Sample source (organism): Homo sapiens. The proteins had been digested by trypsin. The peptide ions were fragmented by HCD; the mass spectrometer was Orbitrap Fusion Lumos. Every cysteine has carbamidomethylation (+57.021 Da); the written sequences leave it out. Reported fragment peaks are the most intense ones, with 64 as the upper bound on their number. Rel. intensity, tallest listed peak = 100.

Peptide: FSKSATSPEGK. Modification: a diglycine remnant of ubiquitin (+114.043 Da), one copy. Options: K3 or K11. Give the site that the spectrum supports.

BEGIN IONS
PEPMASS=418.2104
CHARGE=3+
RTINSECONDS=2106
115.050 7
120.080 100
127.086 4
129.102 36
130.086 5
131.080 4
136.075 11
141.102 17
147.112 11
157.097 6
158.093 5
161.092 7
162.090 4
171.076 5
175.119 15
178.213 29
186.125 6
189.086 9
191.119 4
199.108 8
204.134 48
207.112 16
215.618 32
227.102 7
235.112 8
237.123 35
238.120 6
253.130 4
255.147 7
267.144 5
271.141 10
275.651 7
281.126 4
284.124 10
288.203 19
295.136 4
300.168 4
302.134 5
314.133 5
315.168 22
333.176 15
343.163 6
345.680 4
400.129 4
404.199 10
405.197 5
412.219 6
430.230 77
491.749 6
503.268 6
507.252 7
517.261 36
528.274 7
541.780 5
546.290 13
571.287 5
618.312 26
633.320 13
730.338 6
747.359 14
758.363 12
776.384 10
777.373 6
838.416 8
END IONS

The site of modification is K3; the peptide is FSK(gg)SATSPEGK. Looking at y2 at 204.134, y4 at 430.230 and y5 at 517.261, the match is with K3, not with K11.

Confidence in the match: confident
Labelled peaks:
| m/z | ion |
|---|---|
| 120.080 | immonium F |
| 129.102 | y1-18 |
| 130.086 | y1-17 |
| 147.112 | y1 |
| 161.092 | int(TS-28) |
| 171.076 | int(TS-18) |
| 186.125 | y2-18 |
| 189.086 | int(TS) |
| 199.108 | int(PE-28) |
| 204.134 | y2 |
| 207.112 | a2 |
| 215.618 | y4^2 |
| 227.102 | int(PE) |
| 284.124 | int(PEG) |
| 314.133 | int(SPE) |
| 315.168 | y3-18 |
| 333.176 | y3 |
| 412.219 | y4-18 |
| 430.230 | y4 |
| 517.261 | y5 |
| 618.312 | y6 |
| 758.363 | y8-18 |
| 776.384 | y8 |